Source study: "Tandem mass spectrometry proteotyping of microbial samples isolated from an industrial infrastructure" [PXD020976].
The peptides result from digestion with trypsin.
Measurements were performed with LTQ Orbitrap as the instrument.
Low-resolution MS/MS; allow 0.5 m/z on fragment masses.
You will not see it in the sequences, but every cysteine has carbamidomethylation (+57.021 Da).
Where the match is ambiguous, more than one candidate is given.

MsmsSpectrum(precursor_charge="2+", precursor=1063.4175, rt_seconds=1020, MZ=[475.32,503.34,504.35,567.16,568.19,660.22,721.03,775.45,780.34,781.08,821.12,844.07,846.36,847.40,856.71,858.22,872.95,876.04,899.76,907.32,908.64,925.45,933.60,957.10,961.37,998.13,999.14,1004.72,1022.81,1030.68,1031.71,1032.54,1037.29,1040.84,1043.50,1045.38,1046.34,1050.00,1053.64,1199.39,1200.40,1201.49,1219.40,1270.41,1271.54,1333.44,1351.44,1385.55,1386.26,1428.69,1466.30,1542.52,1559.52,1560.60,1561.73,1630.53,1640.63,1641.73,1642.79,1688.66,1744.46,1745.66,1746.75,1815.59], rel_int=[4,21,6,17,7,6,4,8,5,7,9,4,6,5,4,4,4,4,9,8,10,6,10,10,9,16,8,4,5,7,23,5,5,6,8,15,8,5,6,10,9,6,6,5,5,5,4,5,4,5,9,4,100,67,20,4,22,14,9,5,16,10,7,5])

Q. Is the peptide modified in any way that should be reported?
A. Yes, namely oxidation on M1.

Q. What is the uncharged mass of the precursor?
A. The calculation (m/z − 1.00728) × 2 returns 2124.820 Da.

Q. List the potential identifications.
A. M(ox)YAGGAPGGEEEEGDFHDEL (99%)

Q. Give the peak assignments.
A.
mz,ion
660.22,y5
775.45,y6 +D
961.37,y8 +EG
1219.40,y10 +EE
1559.52,y14
780.34,y14++
1630.53,y15 +A
1744.46,y17 +GG
872.95,y17++
1815.59,y18 +A
908.64,y18++
567.16,b6
907.32,b10
1351.44,b14
1466.30,b15 +D
933.60,b18++ +FHD
998.13,b19++ +E
1333.44,b14-H2O
568.19,b6 iso1
1560.60,y14 iso1

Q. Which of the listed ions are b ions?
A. b6, b10, b14, b15, b18 and b19.